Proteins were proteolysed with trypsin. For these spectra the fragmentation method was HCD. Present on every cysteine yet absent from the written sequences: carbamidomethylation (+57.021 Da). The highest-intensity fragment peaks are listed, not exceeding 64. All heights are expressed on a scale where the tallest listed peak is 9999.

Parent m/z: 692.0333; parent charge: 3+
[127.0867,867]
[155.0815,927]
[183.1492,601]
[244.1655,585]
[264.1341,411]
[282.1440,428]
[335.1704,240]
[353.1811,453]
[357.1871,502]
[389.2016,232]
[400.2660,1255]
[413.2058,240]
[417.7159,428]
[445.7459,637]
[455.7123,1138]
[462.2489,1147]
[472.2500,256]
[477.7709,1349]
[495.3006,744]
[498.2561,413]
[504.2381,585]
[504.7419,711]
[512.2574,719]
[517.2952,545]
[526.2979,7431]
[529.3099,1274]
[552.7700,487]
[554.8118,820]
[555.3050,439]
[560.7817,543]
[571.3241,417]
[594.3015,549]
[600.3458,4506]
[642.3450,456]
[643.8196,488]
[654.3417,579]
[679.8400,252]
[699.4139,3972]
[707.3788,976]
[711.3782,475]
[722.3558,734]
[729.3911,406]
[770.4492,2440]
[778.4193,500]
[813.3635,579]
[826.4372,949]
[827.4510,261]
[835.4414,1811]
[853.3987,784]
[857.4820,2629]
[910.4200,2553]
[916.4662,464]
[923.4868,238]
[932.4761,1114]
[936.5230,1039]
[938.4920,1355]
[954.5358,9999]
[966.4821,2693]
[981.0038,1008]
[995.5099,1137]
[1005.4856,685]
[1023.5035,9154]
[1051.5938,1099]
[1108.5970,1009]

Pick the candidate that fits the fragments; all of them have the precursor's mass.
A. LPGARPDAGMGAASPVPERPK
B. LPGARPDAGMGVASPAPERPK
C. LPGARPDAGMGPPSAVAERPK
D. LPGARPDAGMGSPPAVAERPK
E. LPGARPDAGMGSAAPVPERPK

C; LPGARPDAGMGPPSAVAERPK. For the b and y ions, the match counts are 16 for A, 16 for B, 22 for C, 19 for D and 16 for E.

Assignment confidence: 0.99
Ion assignments:
PG-28 internal: 127.0867
PG internal: 155.0815
a2: 183.1492
y2: 244.1655
PPS-18 internal: 264.1341
PPS internal: 282.1440
PPSA internal: 353.1811
AER internal: 357.1871
y3: 400.2660
y9^2: 477.7709
b5: 495.3006
b11^2: 512.2574
y10-18^2: 517.2952
y10^2: 526.2979
y4: 529.3099
y11^2: 554.8118
b12^2: 560.7817
PGARPD internal: 594.3015
y5: 600.3458
b14-18^2: 643.8196
y20^3: 654.3417
y6: 699.4139
b7: 707.3788
y7: 770.4492
b8: 778.4193
b9: 835.4414
y8: 857.4820
y19^2: 932.4761
y9-18: 936.5230
a10: 938.4920
y9: 954.5358
b10: 966.4821
y20^2: 981.0038
a11: 995.5099
b11-18: 1005.4856
b11: 1023.5035
y10: 1051.5938